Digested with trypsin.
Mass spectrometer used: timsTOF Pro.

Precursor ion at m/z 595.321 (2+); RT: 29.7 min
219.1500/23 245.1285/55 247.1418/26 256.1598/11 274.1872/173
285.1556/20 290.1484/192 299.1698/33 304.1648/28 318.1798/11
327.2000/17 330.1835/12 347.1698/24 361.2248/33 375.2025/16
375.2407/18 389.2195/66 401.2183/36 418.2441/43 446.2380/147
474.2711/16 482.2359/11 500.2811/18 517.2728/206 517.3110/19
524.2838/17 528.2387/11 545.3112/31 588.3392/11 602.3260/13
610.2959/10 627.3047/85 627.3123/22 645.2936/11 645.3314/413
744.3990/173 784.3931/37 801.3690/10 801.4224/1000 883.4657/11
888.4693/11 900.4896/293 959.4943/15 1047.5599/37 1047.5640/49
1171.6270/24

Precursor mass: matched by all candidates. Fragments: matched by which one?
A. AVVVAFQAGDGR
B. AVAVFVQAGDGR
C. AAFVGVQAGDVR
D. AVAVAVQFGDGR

Answer: C
The counts of b and y ions that match are 1 for A, 1 for B, 13 for C and 1 for D.

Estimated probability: 0.99
Ion assignments:
801.4224: b9
645.3314: y6
900.4896: y9
517.2728: y5
290.1484: b3
274.1872: y2
744.3990: b8
446.2380: b5
389.2195: b4
418.2441: a5
784.3931: b9-NH3
1047.5599: y10
401.2183: y8++
361.2248: a4
299.1698: internal-VQA
545.3112: b6
304.1648: internal-FVG
247.1418: internal-FV
219.1500: internal-FV-CO
627.3123: y6-H2O
285.1556: internal-GVQ
517.3110: a6
524.2838: y10++
375.2025: internal-AFVG
883.4657: y9-NH3
318.1798: internal-AFV